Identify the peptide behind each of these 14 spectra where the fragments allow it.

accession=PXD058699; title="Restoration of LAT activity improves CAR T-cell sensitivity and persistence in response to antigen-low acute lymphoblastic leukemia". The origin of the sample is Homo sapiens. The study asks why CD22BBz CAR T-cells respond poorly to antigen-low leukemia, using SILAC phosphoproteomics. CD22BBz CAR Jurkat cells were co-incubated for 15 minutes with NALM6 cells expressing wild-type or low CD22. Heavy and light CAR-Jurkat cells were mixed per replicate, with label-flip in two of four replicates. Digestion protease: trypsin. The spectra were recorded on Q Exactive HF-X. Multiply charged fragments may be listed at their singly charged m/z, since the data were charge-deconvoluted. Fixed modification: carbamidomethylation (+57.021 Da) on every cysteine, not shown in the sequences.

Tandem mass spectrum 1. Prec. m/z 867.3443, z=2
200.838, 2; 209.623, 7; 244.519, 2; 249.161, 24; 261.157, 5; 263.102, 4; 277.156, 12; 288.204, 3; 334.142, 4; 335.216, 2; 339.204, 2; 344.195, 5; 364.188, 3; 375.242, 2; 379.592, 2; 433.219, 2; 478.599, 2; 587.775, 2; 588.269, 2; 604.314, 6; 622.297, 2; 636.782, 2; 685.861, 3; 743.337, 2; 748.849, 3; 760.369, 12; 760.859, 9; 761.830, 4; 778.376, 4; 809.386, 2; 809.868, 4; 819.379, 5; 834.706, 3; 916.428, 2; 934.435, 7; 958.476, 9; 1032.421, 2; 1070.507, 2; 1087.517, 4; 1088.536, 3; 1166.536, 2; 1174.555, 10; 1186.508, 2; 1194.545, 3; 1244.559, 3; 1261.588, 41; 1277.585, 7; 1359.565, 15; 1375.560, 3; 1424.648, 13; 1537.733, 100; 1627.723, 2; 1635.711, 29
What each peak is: 261.16 y2 +NK, 277.16 b2 +LY, 364.19 b3 +S, 1032.42 b8, 344.20 y3-H3PO4, 604.31 y5-H3PO4, 1359.57 y11-H3PO4, 934.44 b8-H3PO4, 1194.55 b10-H3PO4, 1375.56 b11-H3PO4, 249.16 a2
Best candidate: LYSS(ph)EESRPYT(ph)NK
Chance of being right: 55%
Other contenders: LYSSEES(ph)RPYT(ph)NK [30%]
Too few site-determining ions to place the modification firmly.
Protein: Cyclin-dependent kinase 13 (CDK13, Q14004)

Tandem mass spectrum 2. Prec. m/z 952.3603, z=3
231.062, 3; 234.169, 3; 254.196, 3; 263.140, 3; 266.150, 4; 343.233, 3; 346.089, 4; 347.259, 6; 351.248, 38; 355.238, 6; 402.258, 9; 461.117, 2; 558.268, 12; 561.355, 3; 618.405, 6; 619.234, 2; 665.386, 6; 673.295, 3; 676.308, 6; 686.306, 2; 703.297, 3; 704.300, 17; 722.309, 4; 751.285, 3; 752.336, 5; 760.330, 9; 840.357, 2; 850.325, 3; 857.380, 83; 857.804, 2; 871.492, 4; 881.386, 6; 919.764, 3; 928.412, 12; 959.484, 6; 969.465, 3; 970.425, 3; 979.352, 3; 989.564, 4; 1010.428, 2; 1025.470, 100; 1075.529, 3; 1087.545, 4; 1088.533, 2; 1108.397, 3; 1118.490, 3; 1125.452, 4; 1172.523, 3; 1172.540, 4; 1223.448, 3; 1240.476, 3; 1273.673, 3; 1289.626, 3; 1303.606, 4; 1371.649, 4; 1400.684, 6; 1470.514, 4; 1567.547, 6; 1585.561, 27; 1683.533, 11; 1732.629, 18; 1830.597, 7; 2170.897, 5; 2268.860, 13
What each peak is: 558.27 y4, 673.30 y5 +D, 760.33 y6 +S, 857.38 y7 +P, 928.41 y8 +A, 1025.47 y9 +P, 1172.54 y10 +F, 850.33 b6, 979.35 b7 +E, 1108.40 b8 +E, 1223.45 b9 +D, 1683.53 b13, 1830.60 b14 +F, 840.36 y7-NH3, 752.34 b6-H3PO4, 881.39 b7-H3PO4, 1010.43 b8-H3PO4, 1125.45 b9-H3PO4, 1240.48 b10-H3PO4, 1470.51 b12-H3PO4, 1585.56 b13-H3PO4, 1732.63 b14-H3PO4, 231.06 int. DD, 266.15 int. PAP, 346.09 int. DDD, 461.12 int. DDDD
Best candidate: S(ph)YSRFEEEDDDDDFPAPSDGYYR
Chance of being right: 60%
Other contenders: SYS(ph)RFEEEDDDDDFPAPSDGYYR [35%]
Too few site-determining ions to place the modification firmly.
Protein: Synaptic vesicle glycoprotein 2A (SV2A, Q7L0J3)

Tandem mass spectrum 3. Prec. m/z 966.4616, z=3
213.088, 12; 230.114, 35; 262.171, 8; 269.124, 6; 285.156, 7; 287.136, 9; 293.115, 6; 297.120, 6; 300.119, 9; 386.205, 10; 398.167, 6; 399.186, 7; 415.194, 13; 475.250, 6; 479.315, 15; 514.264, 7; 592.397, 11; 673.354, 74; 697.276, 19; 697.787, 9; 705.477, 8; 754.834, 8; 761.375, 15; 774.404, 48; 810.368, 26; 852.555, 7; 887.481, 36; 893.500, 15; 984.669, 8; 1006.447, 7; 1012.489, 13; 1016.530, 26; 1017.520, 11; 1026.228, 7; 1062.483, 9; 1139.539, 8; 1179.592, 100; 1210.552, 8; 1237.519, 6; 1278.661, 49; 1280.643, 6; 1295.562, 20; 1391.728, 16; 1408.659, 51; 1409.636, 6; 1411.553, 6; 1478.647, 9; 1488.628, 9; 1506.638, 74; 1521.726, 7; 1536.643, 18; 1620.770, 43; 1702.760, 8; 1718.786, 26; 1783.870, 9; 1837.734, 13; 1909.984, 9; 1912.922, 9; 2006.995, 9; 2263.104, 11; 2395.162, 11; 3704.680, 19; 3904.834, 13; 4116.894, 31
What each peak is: 475.25 y4, 673.35 y6 +PT, 774.40 y7 +T, 887.48 y8 +L, 1016.53 y9 +E, 1179.59 y10 +Y, 1278.66 y11 +V, 1391.73 y12 +I, 697.28 b12^2+, 1506.64 b13 +L, 810.37 b14^2+ +I, 1718.79 b15 +V, 1062.48 b18^2+ +YEL, 386.21 y3-H2O, 1295.56 b12-H3PO4, 1408.66 b13-H3PO4, 1488.63 b13-H2O, 1521.73 b14-H3PO4, 761.38 b14-H3PO4^2+, 1783.87 b16-H3PO4, 1912.92 b17-H3PO4, 1478.65 a13, 293.12 int. YE, 300.12 int. PSD, 399.19 int. PTAE
Best candidate: KKPEDS(ph)PSDDDVLIVYELTPTAEQK
Chance of being right: 75%
Other contenders: KKPEDSPS(ph)DDDVLIVYELTPTAEQK [15%]
Too few site-determining ions to place the modification firmly.
Protein: E3 SUMO-protein ligase RanBP2 (RANBP2, P49792)

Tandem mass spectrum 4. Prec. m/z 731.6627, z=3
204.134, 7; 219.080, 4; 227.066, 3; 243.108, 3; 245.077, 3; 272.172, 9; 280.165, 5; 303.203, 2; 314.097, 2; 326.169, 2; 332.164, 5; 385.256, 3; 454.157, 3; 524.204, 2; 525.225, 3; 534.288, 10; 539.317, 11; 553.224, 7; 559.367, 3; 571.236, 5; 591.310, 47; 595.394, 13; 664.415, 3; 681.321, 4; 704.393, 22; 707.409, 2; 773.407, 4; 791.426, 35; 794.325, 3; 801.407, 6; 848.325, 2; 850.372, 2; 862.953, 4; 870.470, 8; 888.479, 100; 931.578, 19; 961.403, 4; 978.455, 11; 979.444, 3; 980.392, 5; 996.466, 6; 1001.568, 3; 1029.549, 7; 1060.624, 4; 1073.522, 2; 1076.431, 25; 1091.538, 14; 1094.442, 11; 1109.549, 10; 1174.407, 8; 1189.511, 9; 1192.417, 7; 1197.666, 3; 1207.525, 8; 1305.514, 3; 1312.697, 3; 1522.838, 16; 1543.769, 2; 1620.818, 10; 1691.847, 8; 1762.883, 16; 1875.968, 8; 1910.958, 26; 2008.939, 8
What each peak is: 204.13 y2 +GK, 303.20 y3 +V, 534.29 y6 +GSS, 591.31 y7 +G, 704.39 y8 +I, 791.43 y9 +S, 888.48 y10 +P, 1001.57 y11 +L, 245.08 b2 +ED, 1192.42 b10, 870.47 y10-H2O, 227.07 b2-H2O, 314.10 b3-H3PO4, 571.24 b6-H3PO4, 1094.44 b10-H3PO4, 1174.41 b10-H2O, 1207.53 b11-H3PO4, 326.17 int. DLP
Best candidate: EDS(ph)ASVKS(ph)LDLPSIGGSSVGK
Chance of being right: 55%
Other contenders: EDSAS(ph)VKS(ph)LDLPSIGGSSVGK [40%]
Too few site-determining ions to place the modification firmly.
Protein: Synergin gamma (SYNRG, Q9UMZ2)

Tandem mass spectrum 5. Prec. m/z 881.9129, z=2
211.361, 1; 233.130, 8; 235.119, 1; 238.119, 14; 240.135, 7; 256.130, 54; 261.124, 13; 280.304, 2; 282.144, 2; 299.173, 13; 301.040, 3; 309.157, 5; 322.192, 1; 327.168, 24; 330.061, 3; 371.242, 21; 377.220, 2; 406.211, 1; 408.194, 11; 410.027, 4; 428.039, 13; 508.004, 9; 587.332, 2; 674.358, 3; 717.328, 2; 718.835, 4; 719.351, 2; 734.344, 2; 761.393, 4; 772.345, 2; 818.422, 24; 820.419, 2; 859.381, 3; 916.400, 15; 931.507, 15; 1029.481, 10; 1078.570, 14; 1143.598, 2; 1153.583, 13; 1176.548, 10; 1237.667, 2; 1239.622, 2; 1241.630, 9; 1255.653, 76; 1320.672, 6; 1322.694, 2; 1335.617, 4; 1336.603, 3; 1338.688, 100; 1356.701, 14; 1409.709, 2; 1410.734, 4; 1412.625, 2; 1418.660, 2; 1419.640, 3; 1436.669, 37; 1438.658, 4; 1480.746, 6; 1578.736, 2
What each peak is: 371.24 y3 +PVR, 772.35 y6 +SFS(ph), 859.38 y7 +S, 916.40 y8 +G, 1029.48 y9 +L, 1176.55 y10 +F, 1436.67 y12 +PY, 718.84 y12^2+, 1578.74 y14 +AA, 256.13 b3 +SPA, 327.17 b4 +A, 734.34 b7 +PYF, 587.33 y5-H3PO4, 674.36 y6-H3PO4, 761.39 y7-H3PO4, 818.42 y8-H3PO4, 931.51 y9-H3PO4, 1078.57 y10-H3PO4, 1241.63 y11-H3PO4, 1338.69 y12-H3PO4, 1418.66 y12-H2O, 1419.64 y12-NH3, 1409.71 y13-H3PO4, 1480.75 y14-H3PO4, 238.12 b3-H2O, 309.16 b4-H2O, 406.21 b5-H2O, 299.17 a4, 233.13 int. PY-CO, 240.14 int. PAA, 261.12 int. PY, 408.19 int. PYF
Best candidate: SPAAPYFLGSSFS(ph)PVR
Chance of being right: 95%
Formula: C79H116N19O25P
Calculated monoisotopic mass: 1761.8127 Da
Precursor error: -0.8 ppm
Protein: Wee1-like protein kinase (WEE1, P30291)
Stretches of unproven order: S1-P2, P5-Y6, S11-S13, P14-R16

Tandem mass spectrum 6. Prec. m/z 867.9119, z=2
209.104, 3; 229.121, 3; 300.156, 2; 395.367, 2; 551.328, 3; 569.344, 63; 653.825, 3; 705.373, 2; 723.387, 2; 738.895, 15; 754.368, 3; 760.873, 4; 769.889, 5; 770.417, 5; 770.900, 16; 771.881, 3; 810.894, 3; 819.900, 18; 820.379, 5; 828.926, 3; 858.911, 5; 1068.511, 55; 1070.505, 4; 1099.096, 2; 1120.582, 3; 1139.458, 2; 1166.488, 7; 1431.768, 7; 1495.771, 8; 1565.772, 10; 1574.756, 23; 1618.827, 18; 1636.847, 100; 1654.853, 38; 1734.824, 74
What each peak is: 569.34 y5, 653.83 y13^2+, 229.12 b2 +VE, 300.16 b3 +A, 1166.49 b12, 551.33 y5-H2O, 1068.51 b12-H3PO4, 858.91 parent-H2O^2+, 1734.82 parent
Best candidate: VEAEAGGSGART(ph)PPLSR
Chance of being right: 85%
Other contenders: VEAEAGGS(ph)GARTPPLSR [5%]
Too few site-determining ions to place the modification firmly.
Formula: C68H116N23O28P
Calculated monoisotopic mass: 1733.8098 Da
Precursor error: -0.3 ppm
Protein: TSC22 domain family protein 4 (TSC22D4, Q9Y3Q8)
Stretches of unproven order: V1-E2, A5-T12, P13-R17

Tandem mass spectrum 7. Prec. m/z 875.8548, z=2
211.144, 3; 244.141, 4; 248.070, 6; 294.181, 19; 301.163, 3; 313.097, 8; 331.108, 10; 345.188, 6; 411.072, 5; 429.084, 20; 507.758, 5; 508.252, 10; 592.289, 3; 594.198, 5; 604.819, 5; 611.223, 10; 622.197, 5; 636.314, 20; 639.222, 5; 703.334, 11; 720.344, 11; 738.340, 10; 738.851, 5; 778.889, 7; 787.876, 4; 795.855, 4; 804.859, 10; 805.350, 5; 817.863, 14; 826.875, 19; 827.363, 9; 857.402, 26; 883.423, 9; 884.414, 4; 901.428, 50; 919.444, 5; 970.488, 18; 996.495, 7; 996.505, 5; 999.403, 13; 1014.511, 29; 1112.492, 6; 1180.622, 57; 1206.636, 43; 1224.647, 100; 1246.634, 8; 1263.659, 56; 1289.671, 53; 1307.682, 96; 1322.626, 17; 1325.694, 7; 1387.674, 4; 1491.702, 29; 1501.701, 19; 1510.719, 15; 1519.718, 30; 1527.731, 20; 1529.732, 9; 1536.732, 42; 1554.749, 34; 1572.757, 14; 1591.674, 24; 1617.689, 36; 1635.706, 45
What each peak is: 999.40 y7, 1112.49 y8 +L, 1322.63 y10 +PL, 248.07 b2 +CS, 429.08 b3 +T(ph), 639.22 b5 +PL, 244.14 y2-H3PO4, 345.19 y3-H3PO4, 508.25 y4-H3PO4, 636.31 y5-H3PO4, 901.43 y7-H3PO4, 1014.51 y8-H3PO4, 507.76 y8-H3PO4^2+, 1224.65 y10-H3PO4, 703.33 y11-H3PO4^2+, 331.11 b3-H3PO4, 411.07 b3-H2O, 919.44 b8-H3PO4, 611.22 a5
Best candidate: CST(ph)PLLHQQYTS(ph)R
Chance of being right: 80%
Other contenders: CST(ph)PLLHQQYT(ph)SR [15%]
Too few site-determining ions to place the modification firmly.
Protein: Chromodomain-helicase-DNA-binding protein 8 (CHD8, Q9HCK8)

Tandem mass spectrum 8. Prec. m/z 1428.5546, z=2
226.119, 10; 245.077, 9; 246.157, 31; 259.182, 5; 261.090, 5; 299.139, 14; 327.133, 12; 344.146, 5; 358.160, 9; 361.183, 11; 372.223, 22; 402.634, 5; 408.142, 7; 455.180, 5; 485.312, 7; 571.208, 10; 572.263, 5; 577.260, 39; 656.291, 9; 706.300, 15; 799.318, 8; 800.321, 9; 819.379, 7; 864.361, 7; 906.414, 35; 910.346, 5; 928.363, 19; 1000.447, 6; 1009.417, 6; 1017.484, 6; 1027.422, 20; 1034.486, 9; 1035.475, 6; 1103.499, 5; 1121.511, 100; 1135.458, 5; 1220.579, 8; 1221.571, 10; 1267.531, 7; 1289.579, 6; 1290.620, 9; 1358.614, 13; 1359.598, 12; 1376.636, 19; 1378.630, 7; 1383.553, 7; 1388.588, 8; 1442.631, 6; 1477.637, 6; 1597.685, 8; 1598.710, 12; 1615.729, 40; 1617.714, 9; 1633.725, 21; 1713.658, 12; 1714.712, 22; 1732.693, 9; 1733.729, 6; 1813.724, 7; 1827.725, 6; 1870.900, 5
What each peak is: 246.16 y2 +AR, 361.18 y3 +D, 577.26 y5 +SE, 706.30 y6 +E, 819.38 y7 +L, 906.41 y8 +S, 1034.49 y9 +Q, 1121.51 y10 +S, 1220.58 y11 +V, 327.13 b2 +YY, 571.21 b4 +ED, 799.32 b6 +LD, 928.36 b7 +E, 1027.42 b8 +V, 1103.50 y10-H2O, 1289.58 y12-H3PO4, 1376.64 y13-H3PO4, 910.35 b7-H2O, 1009.42 b8-H2O, 299.14 a2, 245.08 int. ED, 344.15 int. DLD, 358.16 int. EDL, 408.14 int. YED
Best candidate: YYEDLDEVS(ph)STSS(ph)VSQSLESEDAR
Chance of being right: 25%
Other contenders: YYEDLDEVSS(ph)TSS(ph)VSQSLESEDAR [25%]; YYEDLDEVS(ph)STS(ph)SVSQSLESEDAR [10%]; YYEDLDEVSST(ph)SS(ph)VSQSLESEDAR [10%]
Too few site-determining ions to place the modification firmly.

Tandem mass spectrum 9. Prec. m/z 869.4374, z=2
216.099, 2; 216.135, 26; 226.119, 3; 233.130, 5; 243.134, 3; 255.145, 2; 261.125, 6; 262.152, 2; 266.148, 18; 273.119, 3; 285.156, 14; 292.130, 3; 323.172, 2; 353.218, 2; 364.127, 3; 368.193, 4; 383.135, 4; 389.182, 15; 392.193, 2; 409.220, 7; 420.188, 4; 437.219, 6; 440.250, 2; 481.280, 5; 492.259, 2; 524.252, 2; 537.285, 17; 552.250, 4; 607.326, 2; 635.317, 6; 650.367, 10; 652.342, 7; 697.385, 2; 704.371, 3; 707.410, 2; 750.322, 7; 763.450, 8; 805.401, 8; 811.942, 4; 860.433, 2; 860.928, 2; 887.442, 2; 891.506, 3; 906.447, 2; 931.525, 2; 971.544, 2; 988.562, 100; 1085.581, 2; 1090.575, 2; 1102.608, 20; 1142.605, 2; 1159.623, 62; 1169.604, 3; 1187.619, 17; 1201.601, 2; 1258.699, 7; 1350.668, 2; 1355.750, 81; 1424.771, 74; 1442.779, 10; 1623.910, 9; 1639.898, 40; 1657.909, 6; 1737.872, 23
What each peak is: 262.15 y2 +SR, 409.22 y3 +F, 537.29 y4 +Q, 650.37 y5 +I, 763.45 y6 +L, 891.51 y7 +Q, 988.56 y8 +P, 1102.61 y9 +N, 1159.62 y10 +G, 1258.70 y11 +V, 1355.75 y12 +P, 216.14 b2 +SK, 383.14 b3 +S(ph), 750.32 b7, 1201.60 b11, 392.19 y3-NH3, 971.54 y8-NH3, 1085.58 y9-NH3, 1142.61 y10-NH3, 1424.77 y13-H3PO4, 285.16 b3-H3PO4, 481.28 b5-H3PO4, 652.34 b7-H3PO4, 860.43 parent-H2O^2+, 860.93 parent-NH3^2+, 1737.87 parent, 226.12 int. PQ, 364.13 int. S(ph)PV, 368.19 int. PVGN
Best candidate: SKS(ph)PVGNPQLIQFSR
Chance of being right: 80%
Other contenders: S(ph)KSPVGNPQLIQFSR [15%]
Too few site-determining ions to place the modification firmly.
Protein: Meiosis regulator and mRNA stability factor 1 (MARF1, Q9Y4F3)

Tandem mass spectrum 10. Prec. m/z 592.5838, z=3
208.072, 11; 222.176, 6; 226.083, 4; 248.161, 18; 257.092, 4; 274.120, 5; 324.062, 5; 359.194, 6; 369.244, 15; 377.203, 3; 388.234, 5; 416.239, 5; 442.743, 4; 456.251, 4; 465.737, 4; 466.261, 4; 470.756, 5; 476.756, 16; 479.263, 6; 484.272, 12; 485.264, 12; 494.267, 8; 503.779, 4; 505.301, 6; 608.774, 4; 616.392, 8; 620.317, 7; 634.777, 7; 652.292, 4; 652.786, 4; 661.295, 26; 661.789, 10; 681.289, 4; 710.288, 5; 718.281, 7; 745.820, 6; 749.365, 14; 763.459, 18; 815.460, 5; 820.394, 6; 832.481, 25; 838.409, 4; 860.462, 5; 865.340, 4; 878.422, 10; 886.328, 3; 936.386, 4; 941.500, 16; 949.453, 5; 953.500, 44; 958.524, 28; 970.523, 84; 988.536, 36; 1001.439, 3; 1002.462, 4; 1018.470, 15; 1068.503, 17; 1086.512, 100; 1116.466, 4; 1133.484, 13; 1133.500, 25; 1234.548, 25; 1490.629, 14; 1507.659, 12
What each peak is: 248.16 y2 +TK, 377.20 y3 +E, 505.30 y4 +K, 620.32 y5 +D, 749.37 y6 +E, 878.42 y7 +E, 949.45 y8 +A, 1116.47 y9 +S(ph), 710.29 y12^2+ +STD, 359.19 y3-H2O, 1018.47 y9-H3PO4, 1133.50 y10-H3PO4, 1234.55 y11-H3PO4, 661.30 y12-H3PO4^2+, 1507.66 y13-H3PO4
Best candidate: GLWSTDS(ph)AEEDKETK
Chance of being right: 85%
Other contenders: GLWST(ph)DSAEEDKETK [5%]; GLWS(ph)TDSAEEDKETK [5%]
Too few site-determining ions to place the modification firmly.
Formula: C71H111N18O33P
Calculated monoisotopic mass: 1774.7299 Da
Precursor error: -0.2 ppm
Protein: M-phase phosphoprotein 8 (MPHOSPH8, Q99549)
Stretches of unproven order: G1-W3, S4-D6, T14-K15

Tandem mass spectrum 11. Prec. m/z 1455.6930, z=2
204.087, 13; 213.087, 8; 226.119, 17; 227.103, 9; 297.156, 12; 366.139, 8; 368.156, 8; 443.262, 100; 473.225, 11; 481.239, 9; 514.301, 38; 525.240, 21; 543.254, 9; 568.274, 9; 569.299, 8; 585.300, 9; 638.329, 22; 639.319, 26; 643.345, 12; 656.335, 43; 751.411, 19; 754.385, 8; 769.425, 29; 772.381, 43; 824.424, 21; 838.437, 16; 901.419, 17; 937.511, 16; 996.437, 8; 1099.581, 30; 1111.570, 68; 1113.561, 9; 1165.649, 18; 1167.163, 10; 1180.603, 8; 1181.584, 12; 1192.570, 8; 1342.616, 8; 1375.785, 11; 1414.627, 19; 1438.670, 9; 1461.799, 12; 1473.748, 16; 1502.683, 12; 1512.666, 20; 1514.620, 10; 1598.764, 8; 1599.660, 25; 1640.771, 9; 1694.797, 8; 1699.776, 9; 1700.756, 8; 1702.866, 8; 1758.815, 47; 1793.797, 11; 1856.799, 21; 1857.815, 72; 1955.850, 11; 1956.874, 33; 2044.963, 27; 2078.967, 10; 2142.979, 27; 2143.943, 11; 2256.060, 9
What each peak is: 443.26 y4, 514.30 y5 +A, 643.35 y6 +E, 772.38 y7 +E, 901.42 y8 +E, 1111.57 y10 +PL, 1599.66 y14, 1856.80 y17 +GSL, 1955.85 y18 +V, 585.30 b6, 656.34 b7 +A, 769.43 b8 +I, 754.39 y7-H2O, 1180.60 y11-H3PO4, 1414.63 y13-H3PO4, 1758.82 y17-H3PO4, 568.27 b6-NH3, 638.33 b7-H2O, 639.32 b7-NH3, 751.41 b8-H2O, 838.44 b9-H2O, 937.51 b10-H2O, 226.12 int. PQ, 297.16 int. APQ
Best candidate: LSAQGQAISVVGSLSSM(ox)S(ph)PLEEEAPQAK
Chance of being right: 85%
Other contenders: LSAQGQAISVVGSLS(ph)SM(ox)SPLEEEAPQAK [5%]; LSAQGQAISVVGSLSS(ph)M(ox)SPLEEEAPQAK [5%]
Too few site-determining ions to place the modification firmly.
Formula: C119H201N32O48PS
Calculated monoisotopic mass: 2909.3729 Da
Precursor error: -0.5 ppm
Protein: Symplekin (SYMPK, Q92797)
Stretches of unproven order: L1-Q6, S9-V10, G12-L14, S15-S18, P19-L20, P25-K28

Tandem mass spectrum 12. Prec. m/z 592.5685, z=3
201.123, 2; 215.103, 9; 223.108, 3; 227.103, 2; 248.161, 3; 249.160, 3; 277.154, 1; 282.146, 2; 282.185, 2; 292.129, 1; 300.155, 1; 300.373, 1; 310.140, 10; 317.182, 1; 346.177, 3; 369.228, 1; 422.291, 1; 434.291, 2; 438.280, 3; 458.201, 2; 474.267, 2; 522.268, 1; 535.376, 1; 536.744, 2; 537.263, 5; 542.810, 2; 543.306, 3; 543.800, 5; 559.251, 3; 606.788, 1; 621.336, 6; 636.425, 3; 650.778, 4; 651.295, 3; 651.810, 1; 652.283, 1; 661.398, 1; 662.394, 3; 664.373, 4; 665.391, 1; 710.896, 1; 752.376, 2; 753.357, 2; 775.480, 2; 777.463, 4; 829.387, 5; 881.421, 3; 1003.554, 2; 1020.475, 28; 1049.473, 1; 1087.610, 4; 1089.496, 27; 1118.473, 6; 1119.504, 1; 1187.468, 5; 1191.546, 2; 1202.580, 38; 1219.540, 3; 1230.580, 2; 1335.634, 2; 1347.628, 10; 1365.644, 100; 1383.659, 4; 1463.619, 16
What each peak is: 248.16 y2 +TK, 1118.47 y9, 215.10 b2 +DV, 317.18 y3-H3PO4, 537.26 y5-H3PO4, 652.28 y6-H3PO4, 1020.48 y9-H3PO4, 1187.47 y10-H3PO4, 650.78 y11-H3PO4^2+, 1463.62 y12-H3PO4
Best candidate: DVYLS(ph)PRDDGYS(ph)TK
Chance of being right: 90%
Other contenders: DVYLS(ph)PRDDGYST(ph)K [10%]
Too few site-determining ions to place the modification firmly.
Formula: C70H108N18O32P2
Calculated monoisotopic mass: 1774.6852 Da
Precursor error: -0.9 ppm
Stretches of unproven order: D1-V2, Y3-S5, P6-S12, T13-K14

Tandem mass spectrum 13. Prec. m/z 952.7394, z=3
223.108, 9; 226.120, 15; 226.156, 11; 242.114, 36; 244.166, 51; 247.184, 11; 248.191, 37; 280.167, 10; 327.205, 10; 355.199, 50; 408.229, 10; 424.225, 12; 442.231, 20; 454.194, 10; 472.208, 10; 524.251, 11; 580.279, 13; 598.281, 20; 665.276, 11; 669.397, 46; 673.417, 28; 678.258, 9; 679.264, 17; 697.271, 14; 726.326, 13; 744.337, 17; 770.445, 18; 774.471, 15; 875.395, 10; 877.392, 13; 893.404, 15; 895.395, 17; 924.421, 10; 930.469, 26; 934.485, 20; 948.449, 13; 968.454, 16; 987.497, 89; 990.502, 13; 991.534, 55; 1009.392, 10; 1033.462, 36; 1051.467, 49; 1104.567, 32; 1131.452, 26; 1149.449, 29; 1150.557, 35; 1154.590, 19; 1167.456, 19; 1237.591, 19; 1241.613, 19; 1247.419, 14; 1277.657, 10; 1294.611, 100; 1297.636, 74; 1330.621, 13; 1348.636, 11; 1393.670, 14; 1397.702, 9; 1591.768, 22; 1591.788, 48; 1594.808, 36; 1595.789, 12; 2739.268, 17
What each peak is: 244.17 y2 +PK, 669.40 y6, 770.45 y7 +T, 930.47 y8 +C, 987.50 y9 +G, 1150.56 y10 +Y, 1237.59 y11 +S, 1294.61 y12 +G, 1393.67 y13 +V, 1591.79 y15 +PT, 226.16 y2-H2O, 242.11 b3-H3PO4, 355.20 b4-H3PO4, 442.23 b5-H3PO4, 1009.39 b10-H3PO4, 1167.46 b12-H3PO4, 1247.42 b12-H2O, 472.21 int. PSEGT
Best candidate: TAS(ph)ISSS(ph)PSEGTPTVGSYGCTPQSLPK
Chance of being right: 35%
Other contenders: T(ph)ASISSS(ph)PSEGTPTVGSYGCTPQSLPK [15%]; TASISSS(ph)PS(ph)EGTPTVGSYGCTPQSLPK [10%]; TAS(ph)ISSSPS(ph)EGTPTVGSYGCTPQSLPK [5%]
Too few site-determining ions to place the modification firmly.

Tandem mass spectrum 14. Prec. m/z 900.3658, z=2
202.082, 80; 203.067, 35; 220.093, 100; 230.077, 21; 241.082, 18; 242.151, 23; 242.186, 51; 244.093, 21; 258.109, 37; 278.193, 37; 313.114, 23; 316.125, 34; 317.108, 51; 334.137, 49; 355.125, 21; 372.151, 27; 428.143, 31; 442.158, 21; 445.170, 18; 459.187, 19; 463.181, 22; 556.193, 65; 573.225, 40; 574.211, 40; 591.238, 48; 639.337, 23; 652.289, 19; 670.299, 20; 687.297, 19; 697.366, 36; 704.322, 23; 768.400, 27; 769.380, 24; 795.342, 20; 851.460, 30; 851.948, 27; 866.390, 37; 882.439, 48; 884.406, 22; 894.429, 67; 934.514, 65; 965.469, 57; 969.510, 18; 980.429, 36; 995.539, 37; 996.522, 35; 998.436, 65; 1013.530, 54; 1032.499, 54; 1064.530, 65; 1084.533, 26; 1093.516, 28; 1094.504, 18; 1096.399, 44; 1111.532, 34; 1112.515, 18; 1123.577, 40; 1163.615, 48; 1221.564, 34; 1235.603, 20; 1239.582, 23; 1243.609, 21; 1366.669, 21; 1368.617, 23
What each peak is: 220.09 y2 +SN, 334.14 y3 +N, 463.18 y4 +E, 591.24 y5 +Q, 704.32 y6 +I, 242.19 b2 +LK, 202.08 y2-H2O, 203.07 y2-NH3, 316.13 y3-H2O, 317.11 y3-NH3, 445.17 y4-H2O, 573.23 y5-H2O, 574.21 y5-NH3, 687.30 y6-NH3, 998.44 b9-H3PO4, 1239.58 b11-H3PO4, 1368.62 b12-H3PO4, 372.15 int. QEN, 459.19 int. QENS
Best candidate: LKS(ph)STS(ph)FANIQENSN
Chance of being right: 20%
Other contenders: LKSS(ph)TS(ph)FANIQENSN [20%]; LKSST(ph)S(ph)FANIQENSN [20%]; LKS(ph)S(ph)TSFANIQENSN [15%]
Too few site-determining ions to place the modification firmly.